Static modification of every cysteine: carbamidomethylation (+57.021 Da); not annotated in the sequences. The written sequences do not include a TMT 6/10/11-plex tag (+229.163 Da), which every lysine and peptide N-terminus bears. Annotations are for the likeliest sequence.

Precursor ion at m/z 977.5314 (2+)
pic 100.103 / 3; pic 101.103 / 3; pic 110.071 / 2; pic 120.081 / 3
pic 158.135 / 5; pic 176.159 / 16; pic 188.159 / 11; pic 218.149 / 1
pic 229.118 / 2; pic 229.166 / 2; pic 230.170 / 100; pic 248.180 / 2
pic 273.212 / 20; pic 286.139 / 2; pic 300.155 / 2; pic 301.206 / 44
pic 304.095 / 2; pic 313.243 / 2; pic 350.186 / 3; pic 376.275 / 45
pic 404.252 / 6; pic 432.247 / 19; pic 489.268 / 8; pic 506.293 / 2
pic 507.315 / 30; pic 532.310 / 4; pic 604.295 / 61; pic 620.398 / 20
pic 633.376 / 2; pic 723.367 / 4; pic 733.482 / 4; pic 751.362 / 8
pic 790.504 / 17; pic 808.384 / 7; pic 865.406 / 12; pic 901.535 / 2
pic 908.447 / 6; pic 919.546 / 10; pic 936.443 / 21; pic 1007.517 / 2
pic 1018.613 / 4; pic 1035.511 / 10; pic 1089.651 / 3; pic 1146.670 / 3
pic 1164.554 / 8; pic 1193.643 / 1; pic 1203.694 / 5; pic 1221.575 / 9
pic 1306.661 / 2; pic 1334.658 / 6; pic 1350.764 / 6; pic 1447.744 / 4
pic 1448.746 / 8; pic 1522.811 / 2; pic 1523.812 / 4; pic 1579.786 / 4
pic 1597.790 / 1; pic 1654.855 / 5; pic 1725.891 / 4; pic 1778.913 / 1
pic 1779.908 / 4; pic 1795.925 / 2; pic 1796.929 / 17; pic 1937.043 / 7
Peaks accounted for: 376.275 is y1 +K | 507.315 is y2 +M | 620.398 is y3 +L | 733.482 is y4 +L | 790.504 is y5 +G | 919.546 is y6 +E | 1018.613 is y7 +V | 1089.651 is y8 +A | 1146.670 is y9 +G | 1203.694 is y10 +G | 1350.764 is y11 +F | 1522.811 is y13 +GD | 301.206 is b1 +A | 432.247 is b2 +M | 489.268 is b3 +G | 604.295 is b4 +D | 751.362 is b5 +F | 808.384 is b6 +G | 865.406 is b7 +G | 936.443 is b8 +A | 1035.511 is b9 +V | 1164.554 is b10 +E | 1221.575 is b11 +G | 1334.658 is b12 +L | 1447.744 is b13 +L | 901.535 is y6-H2O | 273.212 is a1 | 404.252 is a2 | 723.367 is a5 | 908.447 is a8 | 1007.517 is a9 | 1306.661 is a12 | 229.118 is internal-VE | 286.139 is internal-VEG | 300.155 is internal-AVE | 304.095 is internal-MGD | 120.081 is Imm-F | 230.170 is whole tag
Putative peptide: AMGDFGGAVEGLLMK
Match probability: 99%
PTMs: only the fixed ones | Molecular formula: C81[13C]8H146N18[15N]2O24S2 | Cleavages seen: 14 of 14 | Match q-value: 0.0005 | Measured neutral mass: 1953.048 Da | Stretches of unproven order: none

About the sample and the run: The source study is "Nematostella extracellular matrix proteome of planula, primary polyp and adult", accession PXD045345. Sample: Nematostella vectensis. Proteolysis was carried out with trypsin. MS/MS acquired on Q Exactive.